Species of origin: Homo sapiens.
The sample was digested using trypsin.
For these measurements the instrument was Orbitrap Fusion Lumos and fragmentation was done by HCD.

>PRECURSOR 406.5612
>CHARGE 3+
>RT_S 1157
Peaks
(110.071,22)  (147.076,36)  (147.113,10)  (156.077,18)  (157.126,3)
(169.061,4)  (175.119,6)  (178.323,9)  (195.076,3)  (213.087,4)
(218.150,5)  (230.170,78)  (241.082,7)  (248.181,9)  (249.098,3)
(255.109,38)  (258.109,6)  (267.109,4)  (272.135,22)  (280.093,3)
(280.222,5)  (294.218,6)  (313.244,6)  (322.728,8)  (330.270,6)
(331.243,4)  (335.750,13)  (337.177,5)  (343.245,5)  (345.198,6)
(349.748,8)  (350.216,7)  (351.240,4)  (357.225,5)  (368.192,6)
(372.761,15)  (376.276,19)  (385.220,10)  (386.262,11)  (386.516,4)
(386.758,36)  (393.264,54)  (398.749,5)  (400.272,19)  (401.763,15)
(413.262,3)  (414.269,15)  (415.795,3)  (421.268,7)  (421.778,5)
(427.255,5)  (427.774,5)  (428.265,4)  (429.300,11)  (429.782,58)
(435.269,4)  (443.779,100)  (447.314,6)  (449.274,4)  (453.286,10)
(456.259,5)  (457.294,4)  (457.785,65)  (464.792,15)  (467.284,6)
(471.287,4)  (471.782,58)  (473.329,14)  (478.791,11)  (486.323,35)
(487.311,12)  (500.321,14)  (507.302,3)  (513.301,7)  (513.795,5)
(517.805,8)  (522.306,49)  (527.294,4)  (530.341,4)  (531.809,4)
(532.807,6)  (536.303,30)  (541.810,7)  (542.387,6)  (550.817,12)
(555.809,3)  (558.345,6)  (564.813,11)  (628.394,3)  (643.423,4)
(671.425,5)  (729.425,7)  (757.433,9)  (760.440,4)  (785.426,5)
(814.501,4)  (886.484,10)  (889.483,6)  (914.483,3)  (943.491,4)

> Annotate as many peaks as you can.
y2 (147.076); b2 (272.135); b3 (385.220); b4 (456.259); b6++ (471.782); b7++ (536.303); b8++ (564.813); y3-H2O (258.109); b2-NH3 (255.109); b3-NH3 (368.192); b5-NH3++ (398.749); b7-H2O++ (527.294); b8-H2O++ (555.809); a3 (357.225); a4 (428.265); whole tag (230.170)

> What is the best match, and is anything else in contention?
DRIAK[+229.1629]EEGA
P(correct): 0.99

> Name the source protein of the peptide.
Large ribosomal subunit protein uL3 (RPL3, P39023), residues 395 to 403.